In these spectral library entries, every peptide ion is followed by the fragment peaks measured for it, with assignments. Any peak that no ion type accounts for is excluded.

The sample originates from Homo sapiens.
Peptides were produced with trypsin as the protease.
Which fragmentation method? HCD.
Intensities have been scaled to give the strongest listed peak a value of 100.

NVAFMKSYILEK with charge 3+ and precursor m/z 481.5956
120.081 24 immonium F
129.102 38 y(1)-H2O+
130.086 13 y(1)-NH3+
136.076 9 immonium Y
143.118 2 int. VA-CO
147.113 22 y(1)+
171.112 2 int. VA
186.123 100 a(2)+
191.118 24 int. AF-CO
214.118 17 b(2)+
215.139 2 int. LE-CO
219.112 20 int. AF
223.107 8 int. SY-CO
243.134 2 int. LE
251.100 15 int. SY
258.144 18 y(2)-H2O+
260.142 11 int. MK
276.155 17 y(2)+
285.155 7 b(3)+
364.185 7 int. SYI
389.239 32 y(3)+
440.759 8 y(7)++
492.282 2 int. KSYI
502.324 14 y(4)+
506.281 17 y(8)++
579.815 20 y(9)++
615.332 61 y(10)++
664.865 2 y(11)++
665.381 11 y(5)+
734.407 2 y(6)-H2O+
752.419 43 y(6)+
880.511 28 y(7)+
1011.556 18 y(8)+
Assignment confidence: 99%

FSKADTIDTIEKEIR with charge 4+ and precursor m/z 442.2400
102.055 2 immonium E
112.087 1 immonium R-NH3
120.081 100 immonium F
158.092 5 y(1)-NH3+
175.119 18 y(1)+
187.144 16 int. TI-CO
189.087 5 int. DT-CO
197.128 2 int. TI-H2O
207.113 4 a(2)+
215.139 5 int. TI
216.134 5 int. SK
217.082 4 int. DT
270.107 2 int. ADT-H2O
271.177 2 y(2)-NH3+
288.118 4 int. ADT
288.203 21 y(2)+
328.688 2 y(5)-H2O++
417.246 7 y(3)+
444.760 4 y(7)++
502.271 8 y(8)++
545.341 17 y(4)+
632.301 4 b(6)-H2O+
650.313 4 b(6)+
656.370 5 y(5)-H2O+
657.363 2 y(5)-NH3+
674.380 27 y(5)+
702.372 2 y(12)++
787.465 8 y(6)+
888.518 6 y(7)+
1003.545 10 y(8)+
Assignment confidence: 99%